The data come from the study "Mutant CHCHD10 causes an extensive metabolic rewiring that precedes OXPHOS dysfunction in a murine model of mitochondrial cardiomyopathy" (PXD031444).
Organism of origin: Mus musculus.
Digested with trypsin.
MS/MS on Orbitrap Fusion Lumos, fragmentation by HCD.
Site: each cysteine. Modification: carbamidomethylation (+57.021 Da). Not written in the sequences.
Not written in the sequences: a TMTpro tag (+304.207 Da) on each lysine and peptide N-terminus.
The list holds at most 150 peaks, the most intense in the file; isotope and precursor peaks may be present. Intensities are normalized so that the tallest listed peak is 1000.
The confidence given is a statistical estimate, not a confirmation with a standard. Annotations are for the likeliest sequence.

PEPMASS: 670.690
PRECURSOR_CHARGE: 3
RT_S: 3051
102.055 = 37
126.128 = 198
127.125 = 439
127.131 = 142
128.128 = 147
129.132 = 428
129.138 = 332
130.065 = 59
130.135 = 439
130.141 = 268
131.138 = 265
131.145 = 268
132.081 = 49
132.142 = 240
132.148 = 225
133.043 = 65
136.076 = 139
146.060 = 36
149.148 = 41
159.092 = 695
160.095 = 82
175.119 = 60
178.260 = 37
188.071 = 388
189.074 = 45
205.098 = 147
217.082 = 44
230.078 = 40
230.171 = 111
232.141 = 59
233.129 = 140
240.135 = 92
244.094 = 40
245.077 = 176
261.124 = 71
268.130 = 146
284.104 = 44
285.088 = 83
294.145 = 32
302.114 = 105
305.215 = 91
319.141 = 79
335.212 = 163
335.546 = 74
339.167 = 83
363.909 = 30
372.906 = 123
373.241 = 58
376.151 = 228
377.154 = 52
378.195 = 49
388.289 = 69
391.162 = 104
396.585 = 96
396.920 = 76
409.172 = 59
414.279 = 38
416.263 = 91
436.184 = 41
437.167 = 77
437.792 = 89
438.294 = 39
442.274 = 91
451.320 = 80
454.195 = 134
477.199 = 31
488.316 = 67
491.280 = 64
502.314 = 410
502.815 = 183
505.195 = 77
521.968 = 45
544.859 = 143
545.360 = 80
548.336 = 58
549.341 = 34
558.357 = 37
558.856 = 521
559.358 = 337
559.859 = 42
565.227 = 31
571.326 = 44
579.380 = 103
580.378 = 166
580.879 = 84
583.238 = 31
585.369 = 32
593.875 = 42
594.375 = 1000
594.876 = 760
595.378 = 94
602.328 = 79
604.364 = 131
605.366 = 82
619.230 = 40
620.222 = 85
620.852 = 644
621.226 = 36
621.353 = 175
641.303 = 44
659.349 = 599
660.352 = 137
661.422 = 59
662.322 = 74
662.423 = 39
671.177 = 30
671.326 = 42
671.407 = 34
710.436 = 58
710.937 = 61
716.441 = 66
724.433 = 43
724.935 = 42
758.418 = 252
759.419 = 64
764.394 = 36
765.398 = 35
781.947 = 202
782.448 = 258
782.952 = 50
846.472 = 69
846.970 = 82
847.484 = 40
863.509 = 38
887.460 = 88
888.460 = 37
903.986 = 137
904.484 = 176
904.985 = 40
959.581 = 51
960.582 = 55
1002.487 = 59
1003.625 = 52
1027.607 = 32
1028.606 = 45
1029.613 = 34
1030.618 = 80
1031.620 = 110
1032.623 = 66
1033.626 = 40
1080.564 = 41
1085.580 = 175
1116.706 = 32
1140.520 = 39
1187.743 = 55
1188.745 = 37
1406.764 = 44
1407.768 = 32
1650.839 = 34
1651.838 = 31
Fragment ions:
- 205.098: y1 +W
- 319.141: y2 +N
- 442.274: b1 +H
- 437.792: b2^2 +K
- 1003.625: b3 +E
- 502.314: b3^2
- 1116.706: b4 +L
- 558.856: b4^2
- 1187.743: b5 +A
- 594.375: b5^2
- 724.433: b7^2 +PY
- 781.947: b8^2 +D
- 846.472: b9^2 +E
- 302.114: y2-NH3
- 585.369: b5-H2O^2
- 414.279: a1
- 376.151: internal-PYD
- 505.195: internal-PYDE
- 102.055: immonium E
- 136.076: immonium Y
- 159.092: immonium W
- 305.215: tag ion
- 126.128: reporter
- 127.125: reporter
- 127.131: reporter
- 128.128: reporter
- 129.132: reporter
- 129.138: reporter
- 130.135: reporter
- 130.141: reporter
- 131.138: reporter
- 131.145: reporter
- 132.142: reporter
- 132.148: reporter
- 160.095: immonium W isotope
- 377.154: internal-PYD isotope
- 438.294: b2^2 isotope
- 502.815: b3^2 isotope
- 559.358: b4^2 isotope
- 559.859: b4^2 2nd isotope
- 594.876: b5^2 isotope
- 595.378: b5^2 2nd isotope
- 724.935: b7^2 isotope
- 782.448: b8^2 isotope
- 782.952: b8^2 2nd isotope
- 846.970: b9^2 isotope
- 1188.745: b5 isotope
Sequence: HKELAPYDENW [99%]
Chemical formula: C80[13C]14H138N18[15N]4O26
Monoisotopic mass: 2009.0504 Da
Bonds covered: 9 of 10
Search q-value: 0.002
Protein: Small ribosomal subunit protein eS19 (Rps19, Q9CZX8)
Neutral mass: 2009.048 Da
Peptide ends: one end was not made by the enzyme